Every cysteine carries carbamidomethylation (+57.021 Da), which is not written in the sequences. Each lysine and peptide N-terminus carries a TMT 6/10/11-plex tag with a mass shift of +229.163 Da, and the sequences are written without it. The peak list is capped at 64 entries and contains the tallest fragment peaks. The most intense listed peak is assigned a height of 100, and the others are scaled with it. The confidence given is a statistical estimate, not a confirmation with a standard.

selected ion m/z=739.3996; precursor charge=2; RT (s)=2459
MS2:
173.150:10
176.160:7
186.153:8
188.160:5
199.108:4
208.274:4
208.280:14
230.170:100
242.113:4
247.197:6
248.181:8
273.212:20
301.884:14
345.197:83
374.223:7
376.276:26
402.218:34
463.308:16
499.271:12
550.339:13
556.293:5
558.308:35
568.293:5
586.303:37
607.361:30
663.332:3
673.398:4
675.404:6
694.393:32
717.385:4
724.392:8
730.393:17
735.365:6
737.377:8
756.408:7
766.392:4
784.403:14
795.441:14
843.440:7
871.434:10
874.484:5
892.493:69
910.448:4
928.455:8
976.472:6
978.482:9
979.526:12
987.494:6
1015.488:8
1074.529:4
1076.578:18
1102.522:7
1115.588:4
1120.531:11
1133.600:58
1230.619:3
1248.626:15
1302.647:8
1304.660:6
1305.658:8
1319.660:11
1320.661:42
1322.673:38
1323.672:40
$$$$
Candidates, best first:
1. DGPSPTSGSSK | almost certain
PTMs: only the fixed ones
Formula: C56[13C]8H106N14[15N]2O23
Monoisotopic mass: 1476.7826 Da
Taxon: Mus musculus
Order not fixed by the main ion series: none
Ions assigned: 230.170 cleaved tag, 345.197 b(1), 892.493 y(7), 1133.600 y(10), 586.303 b(4), 558.308 a(4), 402.218 b(2), 694.393 y(5), 607.361 y(4), 376.276 y(1), 1076.578 y(9), 730.393 precursor-H2O++, 463.308 y(2), 795.441 y(6), 784.403 b(6), 550.339 y(3), 499.271 b(3), 979.526 y(8), 871.434 b(7), 928.455 b(8), 1015.488 b(9), 374.223 a(2), 756.408 a(6), 1102.522 b(10), 843.440 a(7), 987.494 a(9), 874.484 y(7)-H2O, 568.293 b(4)-H2O, 1074.529 a(10), 199.108 int. PT, 242.113 int. GPS, 1115.588 y(10)-H2O, 766.392 b(6)-H2O, 910.448 b(8)-H2O

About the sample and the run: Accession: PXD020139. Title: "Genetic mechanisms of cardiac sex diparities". The sample was prepared from Mus musculus. Experimental condition: material: heart; mixed conditions: sexes and strains or genotypes in one TMT set; fraction: 3. Digest: trypsin. Fragmentation was carried out by HCD, with Q Exactive HF as the instrument.